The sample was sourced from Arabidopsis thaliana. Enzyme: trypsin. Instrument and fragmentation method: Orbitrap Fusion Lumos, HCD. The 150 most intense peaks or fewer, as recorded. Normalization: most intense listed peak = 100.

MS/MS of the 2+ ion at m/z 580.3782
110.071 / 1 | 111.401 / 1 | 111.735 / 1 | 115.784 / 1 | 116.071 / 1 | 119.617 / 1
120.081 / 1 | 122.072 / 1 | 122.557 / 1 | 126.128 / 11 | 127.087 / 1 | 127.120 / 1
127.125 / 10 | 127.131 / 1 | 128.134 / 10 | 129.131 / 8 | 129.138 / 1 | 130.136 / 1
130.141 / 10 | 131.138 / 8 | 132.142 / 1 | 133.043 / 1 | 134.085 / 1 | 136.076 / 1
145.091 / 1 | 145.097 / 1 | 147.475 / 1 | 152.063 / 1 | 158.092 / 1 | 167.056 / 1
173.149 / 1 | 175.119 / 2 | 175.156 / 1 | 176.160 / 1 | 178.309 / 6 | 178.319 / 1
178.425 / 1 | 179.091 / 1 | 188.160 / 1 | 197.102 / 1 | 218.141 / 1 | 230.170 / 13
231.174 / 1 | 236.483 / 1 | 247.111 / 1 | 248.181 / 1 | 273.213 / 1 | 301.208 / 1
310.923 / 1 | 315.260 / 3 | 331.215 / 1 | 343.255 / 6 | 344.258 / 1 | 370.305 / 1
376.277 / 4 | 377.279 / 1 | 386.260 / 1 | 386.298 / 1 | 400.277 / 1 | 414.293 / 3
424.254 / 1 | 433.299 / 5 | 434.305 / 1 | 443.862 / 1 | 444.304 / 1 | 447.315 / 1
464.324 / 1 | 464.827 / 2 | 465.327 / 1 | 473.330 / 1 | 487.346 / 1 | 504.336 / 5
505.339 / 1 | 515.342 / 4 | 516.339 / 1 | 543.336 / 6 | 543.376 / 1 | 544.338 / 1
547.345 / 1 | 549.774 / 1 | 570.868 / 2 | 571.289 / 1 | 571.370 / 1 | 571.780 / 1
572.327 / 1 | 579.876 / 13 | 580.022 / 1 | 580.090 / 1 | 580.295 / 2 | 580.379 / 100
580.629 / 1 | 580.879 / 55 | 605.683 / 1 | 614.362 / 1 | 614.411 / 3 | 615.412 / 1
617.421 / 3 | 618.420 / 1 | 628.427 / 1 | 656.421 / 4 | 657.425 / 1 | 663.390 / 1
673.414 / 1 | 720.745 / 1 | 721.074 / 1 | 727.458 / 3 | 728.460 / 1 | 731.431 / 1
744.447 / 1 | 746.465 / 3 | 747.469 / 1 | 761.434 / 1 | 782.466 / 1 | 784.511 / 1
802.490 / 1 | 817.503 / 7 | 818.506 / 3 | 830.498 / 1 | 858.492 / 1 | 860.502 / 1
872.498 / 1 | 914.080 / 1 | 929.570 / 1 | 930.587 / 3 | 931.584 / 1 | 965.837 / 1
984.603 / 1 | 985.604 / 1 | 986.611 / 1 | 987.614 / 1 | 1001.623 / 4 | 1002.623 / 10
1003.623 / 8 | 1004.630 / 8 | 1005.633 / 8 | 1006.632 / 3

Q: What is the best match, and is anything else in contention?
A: [+229.1629]-LAELAGK[+229.1629] (confident)

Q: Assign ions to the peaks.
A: tag reporter (126.128) | tag reporter (127.120) | tag reporter (127.125) | tag reporter (127.131) | tag reporter (128.134) | tag reporter (129.131) | tag reporter (129.138) | tag reporter (130.136) | tag reporter (130.141) | tag reporter (131.138) | tag reporter isotope (132.142) | tag ion (230.170) | tag ion isotope (231.174) | a1 (315.260) | b1 (343.255) | b1 isotope (344.258) | y1 (376.277) | y1 isotope (377.279) | a2 (386.298) | b2 (414.293) | y2 (433.299) | y2 isotope (434.305) | y3 (504.336) | y3 isotope (505.339) | a3 (515.342) | b3 (543.336) | b3 isotope (544.338) | parent²⁺ (580.379) | parent²⁺ isotope (580.879) | y4 (617.421) | y4 isotope (618.420) | a4 (628.427) | b4 (656.421) | b4 isotope (657.425) | b5 (727.458) | b5 isotope (728.460) | y5 (746.465) | y5 isotope (747.469) | y6 (817.503) | y6 isotope (818.506)

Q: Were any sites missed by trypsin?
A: No missed sites.